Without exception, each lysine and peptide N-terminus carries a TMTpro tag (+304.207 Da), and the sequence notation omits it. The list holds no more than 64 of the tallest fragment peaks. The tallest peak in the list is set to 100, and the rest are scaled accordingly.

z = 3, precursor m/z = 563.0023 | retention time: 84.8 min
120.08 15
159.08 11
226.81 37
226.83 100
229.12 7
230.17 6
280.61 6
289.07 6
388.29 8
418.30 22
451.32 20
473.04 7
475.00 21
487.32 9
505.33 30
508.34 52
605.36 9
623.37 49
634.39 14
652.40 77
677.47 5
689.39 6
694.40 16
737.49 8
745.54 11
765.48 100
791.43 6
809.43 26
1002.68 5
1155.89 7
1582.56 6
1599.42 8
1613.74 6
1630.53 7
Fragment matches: y1 +K at 451.32, y2 +G at 508.34, y3 +D at 623.37, y4 +A at 694.40, y5 +D at 809.43, b1 +I at 418.30, b2 +S at 505.33, b3 +F at 652.40, b4 +L at 765.48, y3-H2O at 605.36, y5-H2O at 791.43, b2-H2O at 487.32, b3-H2O at 634.39, a4 at 737.49, ID internal at 229.12, immonium F at 120.08
Peptide: ISFLIDADGK
Confidence in the match: firm
PTMs: only the fixed ones | Chemical formula: C65[13C]14H129N13[15N]4O22 | Monoisotopic mass: 1685.9849 Da | Backbone bonds with an ion: 9 of 9 | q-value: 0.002

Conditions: Proteolysis was carried out with trypsin. These spectra were measured on Orbitrap Fusion Lumos.